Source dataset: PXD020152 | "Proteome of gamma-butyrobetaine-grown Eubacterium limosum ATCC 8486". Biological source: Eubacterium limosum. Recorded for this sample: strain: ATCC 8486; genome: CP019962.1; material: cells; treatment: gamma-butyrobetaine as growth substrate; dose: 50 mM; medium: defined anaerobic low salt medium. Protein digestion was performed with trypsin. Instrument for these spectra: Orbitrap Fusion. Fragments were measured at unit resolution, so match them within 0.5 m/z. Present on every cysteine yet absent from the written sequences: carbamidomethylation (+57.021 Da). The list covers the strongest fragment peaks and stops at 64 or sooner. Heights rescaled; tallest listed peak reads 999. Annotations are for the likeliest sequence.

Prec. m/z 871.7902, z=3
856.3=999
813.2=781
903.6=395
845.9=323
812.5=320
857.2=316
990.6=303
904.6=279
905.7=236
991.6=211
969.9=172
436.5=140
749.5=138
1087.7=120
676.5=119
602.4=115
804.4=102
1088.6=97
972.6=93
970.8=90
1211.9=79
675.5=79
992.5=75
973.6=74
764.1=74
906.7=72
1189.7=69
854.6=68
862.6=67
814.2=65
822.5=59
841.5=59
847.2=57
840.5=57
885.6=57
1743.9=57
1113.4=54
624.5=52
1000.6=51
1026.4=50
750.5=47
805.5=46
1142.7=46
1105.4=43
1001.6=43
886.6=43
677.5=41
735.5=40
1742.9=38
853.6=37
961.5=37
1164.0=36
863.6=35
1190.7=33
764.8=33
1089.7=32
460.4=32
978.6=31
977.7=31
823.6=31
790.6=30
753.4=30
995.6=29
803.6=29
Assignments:
460.4,y4
675.5,y6 +SQ
436.5,y8++ +PV
1000.6,y9 +E
812.5,y16++
856.3,y17++ +S
1105.4,y23++
676.5,b7
804.4,b9 +GA
903.6,b10 +V
990.6,b11 +S
1742.9,b19
853.6,y8-H2O
854.6,y8-NH3
803.6,y16-H2O++
885.6,b10-H2O
972.6,b11-H2O
969.9,y20++ or b21++
1087.7,y10 or b12
677.5,b7 isotope
805.5,b9 isotope
904.6,b10 isotope
991.6,b11 isotope
Possible peptides:
#1 YGAISAIGAVSPPGGDISEPVSQATLR (0.90)
Modified residues: none; Molecular formula: C114H185N31O39; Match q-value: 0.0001; Neutral mass: 2612.349 Da